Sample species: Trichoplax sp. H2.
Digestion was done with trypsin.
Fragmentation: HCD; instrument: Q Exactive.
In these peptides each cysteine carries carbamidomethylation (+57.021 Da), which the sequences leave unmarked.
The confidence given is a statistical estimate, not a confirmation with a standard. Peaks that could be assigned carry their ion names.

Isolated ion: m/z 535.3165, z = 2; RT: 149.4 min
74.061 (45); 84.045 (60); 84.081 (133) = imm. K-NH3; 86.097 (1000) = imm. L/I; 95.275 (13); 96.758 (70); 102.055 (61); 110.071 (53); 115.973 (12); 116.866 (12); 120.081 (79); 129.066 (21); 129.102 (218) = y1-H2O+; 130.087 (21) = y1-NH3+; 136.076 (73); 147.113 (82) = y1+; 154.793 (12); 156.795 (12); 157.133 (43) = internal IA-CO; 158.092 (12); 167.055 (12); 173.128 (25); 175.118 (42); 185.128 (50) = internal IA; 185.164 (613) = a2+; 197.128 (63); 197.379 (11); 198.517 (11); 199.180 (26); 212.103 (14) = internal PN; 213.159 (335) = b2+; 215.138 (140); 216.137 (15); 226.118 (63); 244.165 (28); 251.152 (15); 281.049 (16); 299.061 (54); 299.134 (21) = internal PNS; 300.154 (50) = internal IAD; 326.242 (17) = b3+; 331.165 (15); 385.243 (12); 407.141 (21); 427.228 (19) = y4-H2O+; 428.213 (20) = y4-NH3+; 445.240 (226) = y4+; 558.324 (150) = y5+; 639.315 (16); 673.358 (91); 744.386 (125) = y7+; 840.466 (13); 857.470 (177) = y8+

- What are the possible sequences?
  VIIADLPNSK
Reliability: 99%

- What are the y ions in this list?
  y1, y4, y5, y7 and y8.